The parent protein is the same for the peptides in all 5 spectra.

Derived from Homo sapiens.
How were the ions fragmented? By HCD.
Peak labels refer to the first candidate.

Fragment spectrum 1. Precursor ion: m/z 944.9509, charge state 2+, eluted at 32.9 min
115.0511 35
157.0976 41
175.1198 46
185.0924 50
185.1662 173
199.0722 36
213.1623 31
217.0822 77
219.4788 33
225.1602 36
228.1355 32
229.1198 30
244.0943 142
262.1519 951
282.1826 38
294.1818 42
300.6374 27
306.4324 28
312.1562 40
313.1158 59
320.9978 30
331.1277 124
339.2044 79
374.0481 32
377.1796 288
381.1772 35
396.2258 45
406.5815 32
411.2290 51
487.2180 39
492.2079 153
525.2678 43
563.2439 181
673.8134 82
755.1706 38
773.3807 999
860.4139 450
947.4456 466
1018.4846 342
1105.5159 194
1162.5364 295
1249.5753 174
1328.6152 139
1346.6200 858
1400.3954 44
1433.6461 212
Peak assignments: 115.0511 (int GG); 157.0976 (int SP-CO); 175.1198 (y1); 185.0924 (int SP); 185.1662 (a2); 199.0722 (int ES-H2O); 213.1623 (b2); 217.0822 (int ES); 228.1355 (int LGG); 244.0943 (int GGE); 262.1519 (y2); 282.1826 (int PLA); 331.1277 (int GGES); 377.1796 (y3); 487.2180 (int PSGSAS); 492.2079 (y4); 525.2678 (b6-H2O); 563.2439 (y5); 673.8134 (y14++); 773.3807 (y7); 860.4139 (y8); 947.4456 (y9); 1018.4846 (y10); 1105.5159 (y11); 1162.5364 (y12); 1249.5753 (y13); 1328.6152 (y14-H2O); 1346.6200 (y14); 1433.6461 (y15)
Hits:
1) VLGGESPSGSASSPLADDSR	confident, 99%

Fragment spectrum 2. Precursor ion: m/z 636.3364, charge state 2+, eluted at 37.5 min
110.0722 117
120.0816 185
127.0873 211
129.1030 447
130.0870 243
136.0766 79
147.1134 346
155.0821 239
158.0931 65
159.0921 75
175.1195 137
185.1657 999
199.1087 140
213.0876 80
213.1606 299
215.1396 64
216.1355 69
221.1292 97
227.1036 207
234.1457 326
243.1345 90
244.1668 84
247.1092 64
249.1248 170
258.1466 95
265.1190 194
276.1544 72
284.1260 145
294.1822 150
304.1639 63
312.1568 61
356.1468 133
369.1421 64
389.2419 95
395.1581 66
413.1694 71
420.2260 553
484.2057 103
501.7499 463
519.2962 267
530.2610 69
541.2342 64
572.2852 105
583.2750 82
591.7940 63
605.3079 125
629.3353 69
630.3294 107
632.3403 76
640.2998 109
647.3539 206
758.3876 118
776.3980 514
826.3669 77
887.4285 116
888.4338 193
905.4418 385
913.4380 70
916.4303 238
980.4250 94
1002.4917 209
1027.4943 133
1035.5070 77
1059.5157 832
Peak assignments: 127.0873 (int GP-CO); 129.1030 (y1-H2O); 130.0870 (y1-NH3); 147.1134 (y1); 155.0821 (int GP); 159.0921 (W immonium); 185.1657 (a2); 199.1087 (int PE-CO); 213.1606 (b2); 216.1355 (y2-H2O); 227.1036 (int PE); 234.1457 (y2); 284.1260 (int GPE); 356.1468 (int PEE); 413.1694 (int GPEE); 420.2260 (y3); 484.2057 (int PEEQ); 501.7499 (y8++); 519.2962 (y4); 530.2610 (y9++); 583.2750 (int PEEQV); 630.3294 (y5-NH3); 647.3539 (y5); 758.3876 (y6-H2O); 776.3980 (y6); 887.4285 (y7-H2O); 905.4418 (y7); 1002.4917 (y8); 1059.5157 (y9)
Hits:
1) VLGPEEQVWSK	confident, 99%

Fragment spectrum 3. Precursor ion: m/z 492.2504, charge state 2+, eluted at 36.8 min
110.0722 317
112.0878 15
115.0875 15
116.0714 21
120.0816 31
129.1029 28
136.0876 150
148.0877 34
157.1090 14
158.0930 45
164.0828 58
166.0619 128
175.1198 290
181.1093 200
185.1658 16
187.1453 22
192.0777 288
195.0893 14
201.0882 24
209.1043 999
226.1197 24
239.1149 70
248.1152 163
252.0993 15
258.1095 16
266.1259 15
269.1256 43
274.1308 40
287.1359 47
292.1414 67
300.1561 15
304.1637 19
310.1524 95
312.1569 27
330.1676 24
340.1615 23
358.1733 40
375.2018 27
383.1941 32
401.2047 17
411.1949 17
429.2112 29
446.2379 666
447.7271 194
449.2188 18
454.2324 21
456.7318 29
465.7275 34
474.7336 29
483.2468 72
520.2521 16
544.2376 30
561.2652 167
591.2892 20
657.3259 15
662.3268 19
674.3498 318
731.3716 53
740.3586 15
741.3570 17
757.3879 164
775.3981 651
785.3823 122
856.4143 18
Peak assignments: 110.0722 (H immonium); 112.0878 (R-NH3 immonium); 157.1090 (y1-H2O); 158.0930 (y1-NH3); 175.1198 (y1); 181.1093 (a2); 201.0882 (int AE); 209.1043 (b2); 239.1149 (int HT); 258.1095 (int DAA); 287.1359 (y2-NH3); 292.1414 (b3-H2O); 300.1561 (int LDA); 304.1637 (y2); 310.1524 (b3); 312.1569 (int TLD-H2O); 330.1676 (int TLD); 358.1733 (y3-NH3); 375.2018 (y3); 401.2047 (int TLDA); 429.2112 (y4-NH3); 446.2379 (y4); 447.7271 (y8-H2O++); 456.7318 (y8++); 483.2468 (p-H2O++); 520.2521 (b5-H2O); 544.2376 (y5-NH3); 561.2652 (y5); 591.2892 (b6-H2O); 657.3259 (y6-NH3); 662.3268 (b7-H2O); 674.3498 (y6); 757.3879 (y7-H2O); 775.3981 (y7)
Hits:
1) AHTLDAAER	confident, 99%

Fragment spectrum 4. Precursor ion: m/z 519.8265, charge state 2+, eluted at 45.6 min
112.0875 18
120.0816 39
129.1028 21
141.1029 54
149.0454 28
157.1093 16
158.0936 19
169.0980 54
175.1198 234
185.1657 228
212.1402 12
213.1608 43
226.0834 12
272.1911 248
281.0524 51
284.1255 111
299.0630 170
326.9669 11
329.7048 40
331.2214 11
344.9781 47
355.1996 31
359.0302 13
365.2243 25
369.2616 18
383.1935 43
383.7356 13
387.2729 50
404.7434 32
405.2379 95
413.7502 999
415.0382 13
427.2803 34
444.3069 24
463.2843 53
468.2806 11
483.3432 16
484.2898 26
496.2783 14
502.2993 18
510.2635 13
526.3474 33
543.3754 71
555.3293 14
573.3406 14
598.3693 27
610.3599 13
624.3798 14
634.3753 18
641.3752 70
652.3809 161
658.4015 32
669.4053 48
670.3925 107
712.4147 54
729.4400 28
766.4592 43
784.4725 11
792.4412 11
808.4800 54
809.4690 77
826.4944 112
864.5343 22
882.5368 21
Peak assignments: 112.0875 (R-NH3 immonium); 141.1029 (int PA-CO); 157.1093 (y1-H2O); 158.0936 (y1-NH3); 169.0980 (int PA); 175.1198 (y1); 185.1657 (a2); 213.1608 (b2); 272.1911 (y4++); 284.1255 (int PAD); 329.7048 (y5++); 331.2214 (y2); 365.2243 (y6++); 369.2616 (int VLR); 383.1935 (int VPAD); 404.7434 (y7-H2O++); 405.2379 (y7-NH3++); 413.7502 (y7++); 427.2803 (y3-NH3); 444.3069 (y3); 463.2843 (y8++); 468.2806 (a5); 484.2898 (int DVLR); 496.2783 (b5); 526.3474 (y4-NH3); 543.3754 (y4); 641.3752 (y5-NH3); 652.3809 (int PADVLR); 658.4015 (y5); 712.4147 (y6-NH3); 729.4400 (y6); 808.4800 (y7-H2O); 809.4690 (y7-NH3); 826.4944 (y7); 864.5343 (b8)
Hits:
1) LVPADVLRR	confident, 99%

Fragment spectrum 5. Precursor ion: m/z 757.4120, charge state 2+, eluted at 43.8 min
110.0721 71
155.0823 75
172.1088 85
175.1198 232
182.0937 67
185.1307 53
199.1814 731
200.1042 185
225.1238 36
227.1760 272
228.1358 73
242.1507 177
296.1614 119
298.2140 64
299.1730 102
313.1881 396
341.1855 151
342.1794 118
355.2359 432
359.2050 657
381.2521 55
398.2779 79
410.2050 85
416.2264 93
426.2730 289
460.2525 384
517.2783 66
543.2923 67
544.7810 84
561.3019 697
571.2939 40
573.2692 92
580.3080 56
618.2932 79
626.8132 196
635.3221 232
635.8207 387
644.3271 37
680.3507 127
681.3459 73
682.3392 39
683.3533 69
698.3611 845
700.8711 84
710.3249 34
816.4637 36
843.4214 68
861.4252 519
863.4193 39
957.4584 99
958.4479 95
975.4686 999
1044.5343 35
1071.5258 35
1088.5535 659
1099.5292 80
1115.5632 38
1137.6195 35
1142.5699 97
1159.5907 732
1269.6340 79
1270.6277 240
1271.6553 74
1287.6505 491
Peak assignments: 110.0721 (H immonium); 172.1088 (int QA-CO); 175.1198 (y1); 185.1307 (int AL); 199.1814 (a2); 200.1042 (int QA); 227.1760 (b2); 228.1358 (int LN); 242.1507 (int IQ); 299.1730 (int ALN); 313.1881 (int IQA); 342.1794 (y3-NH3); 355.2359 (b3); 359.2050 (y3); 398.2779 (a4); 426.2730 (b4); 460.2525 (y4); 543.2923 (y5-H2O); 544.7810 (y9++); 561.3019 (y5); 571.2939 (y10-H2O++); 635.3221 (y11-H2O++); 635.8207 (y11-NH3++); 644.3271 (y11++); 680.3507 (y6-H2O); 698.3611 (y6); 700.8711 (y12++); 816.4637 (b7); 843.4214 (y7-H2O); 861.4252 (y7); 957.4584 (y8-H2O); 958.4479 (y8-NH3); 975.4686 (y8); 1071.5258 (y9-NH3); 1088.5535 (y9); 1137.6195 (b10-H2O); 1142.5699 (y10-NH3); 1159.5907 (y10); 1269.6340 (y11-H2O); 1270.6277 (y11-NH3); 1287.6505 (y11)
Hits:
1) IIQALNYHTTPSR	confident, 99%

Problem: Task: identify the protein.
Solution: Kelch-like protein 34 (KLHL34, Q8N239).

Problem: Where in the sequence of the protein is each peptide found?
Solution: AHTLDAAER (144-152), LVPADVLRR (227-235), IIQALNYHTTPSR (252-264), VLGGESPSGSASSPLADDSR (370-389), VLGPEEQVWSK (498-508).

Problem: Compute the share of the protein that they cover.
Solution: Covered residues: 62/644 (10%).